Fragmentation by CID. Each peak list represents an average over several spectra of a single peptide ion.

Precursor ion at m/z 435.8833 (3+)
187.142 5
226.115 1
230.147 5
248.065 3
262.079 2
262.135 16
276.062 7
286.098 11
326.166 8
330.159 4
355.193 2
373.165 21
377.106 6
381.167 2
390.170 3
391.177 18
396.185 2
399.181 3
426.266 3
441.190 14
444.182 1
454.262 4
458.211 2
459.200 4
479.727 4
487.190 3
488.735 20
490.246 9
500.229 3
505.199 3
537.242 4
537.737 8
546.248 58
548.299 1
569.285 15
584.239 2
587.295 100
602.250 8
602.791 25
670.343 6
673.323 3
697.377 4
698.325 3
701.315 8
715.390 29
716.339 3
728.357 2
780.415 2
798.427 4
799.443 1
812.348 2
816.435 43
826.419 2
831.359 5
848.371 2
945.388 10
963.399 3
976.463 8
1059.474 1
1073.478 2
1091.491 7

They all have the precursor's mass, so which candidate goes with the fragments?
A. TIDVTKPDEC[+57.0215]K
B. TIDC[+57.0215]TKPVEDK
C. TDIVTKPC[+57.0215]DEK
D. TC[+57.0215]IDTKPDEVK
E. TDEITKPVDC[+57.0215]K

Best fit: B
Matched b and y ions: 6 for A, 12 for B, 5 for C, 6 for D and 2 for E.

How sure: 0.99
Assigned peaks: 587.30 -> y5; 546.25 -> y9^2+; 816.44 -> y7; 715.39 -> y6; 602.79 -> y10^2+; 373.17 -> y3-H2O; 488.74 -> y8^2+; 391.18 -> y3; 262.14 -> y2; 569.29 -> y5-H2O; 441.19 -> internal PVED; 490.25 -> y4; 537.74 -> y9-NH3^2+; 326.17 -> internal PVE; 701.32 -> b6-H2O; 976.46 -> y8; 276.06 -> internal DC[+57.0215]; 1091.49 -> y9; 377.11 -> internal DC[+57.0215]T; 187.14 -> a2; 230.15 -> internal TK; 479.73 -> y8-H2O^2+; 454.26 -> internal KPVE; 798.43 -> y7-H2O; 537.24 -> y9-H2O^2+; 330.16 -> b3; 697.38 -> y6-H2O; 390.17 -> internal C[+57.0215]TK; 505.20 -> internal DC[+57.0215]TK; 426.27 -> internal TKPV; 248.07 -> internal DC[+57.0215]-CO; 1073.48 -> y9-H2O; 262.08 -> internal C[+57.0215]T; 799.44 -> y7-H2O M+1